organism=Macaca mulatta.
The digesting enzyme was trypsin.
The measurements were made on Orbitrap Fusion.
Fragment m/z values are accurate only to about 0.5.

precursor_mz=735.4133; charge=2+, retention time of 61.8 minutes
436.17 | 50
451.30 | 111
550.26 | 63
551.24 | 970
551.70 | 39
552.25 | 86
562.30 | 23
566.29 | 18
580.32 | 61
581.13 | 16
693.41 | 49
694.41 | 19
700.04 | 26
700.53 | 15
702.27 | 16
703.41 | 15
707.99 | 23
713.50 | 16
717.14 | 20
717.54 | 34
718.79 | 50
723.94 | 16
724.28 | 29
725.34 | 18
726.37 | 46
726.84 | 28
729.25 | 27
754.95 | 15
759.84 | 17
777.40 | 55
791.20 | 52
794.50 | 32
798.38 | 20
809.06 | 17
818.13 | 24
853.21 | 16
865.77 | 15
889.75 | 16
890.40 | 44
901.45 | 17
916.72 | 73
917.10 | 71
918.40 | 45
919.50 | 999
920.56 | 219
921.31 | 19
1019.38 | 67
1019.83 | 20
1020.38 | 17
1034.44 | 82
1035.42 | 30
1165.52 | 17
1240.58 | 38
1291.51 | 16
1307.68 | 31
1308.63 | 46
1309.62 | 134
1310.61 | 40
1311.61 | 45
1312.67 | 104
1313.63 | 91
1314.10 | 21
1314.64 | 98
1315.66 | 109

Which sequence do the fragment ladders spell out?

Precursor (2+) at m/z 735.4133: neutral mass 1468.812 Da.

The y ions, taken from the C-terminus, build up from water plus a proton (19.018):
y1 451.30: +432.28 = K(+304.21)
y2 580.32: +129.02 = E
y3 693.41: +113.09 = L/I
y5 919.50: +226.09 = a gap, perhaps E + P, or L/I + L/I
y6 1034.44: +114.94 = D
Interval from the last y ion to the full peptide (MH+): 435.38 = M with the terminal +304.21

The b ladder begins at 1.007 (a proton) and is read from the N-terminus:
b1 436.17: +435.16 = M with the terminal +304.21
b2 551.24: +115.07 = D
b4 777.40: +226.16 = a gap, perhaps E + P, or L/I + L/I
b5 890.40: +113.00 = L/I
b6 1019.38: +128.98 = E
Whole peptide (MH+, less water) minus the last b ion: 432.43 = K(+304.21)

Sequence with mass gaps: (tmtpro)-MD[gap 226.16]LEK(tmtpro). Leu and Ile weigh the same, so both are written L.

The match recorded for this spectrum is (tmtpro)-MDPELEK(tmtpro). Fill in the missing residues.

The gap of 226.16 is PE, calculated 226.095.
The whole peptide comes to 1468.809 Da, against 1468.812 measured.

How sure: almost certain
Fragment matches: 451.30: y1 | 580.32: y2 | 693.41: y3 | 919.50: y5 | 1034.44: y6 | 436.17: b1 | 551.24: b2 | 777.40: b4 | 890.40: b5 | 1019.38: b6 | 562.30: y2-H2O | 726.37: prec-H2O++ | 581.13: y2 isotope | 694.41: y3 isotope | 920.56: y5 isotope | 1035.42: y6 isotope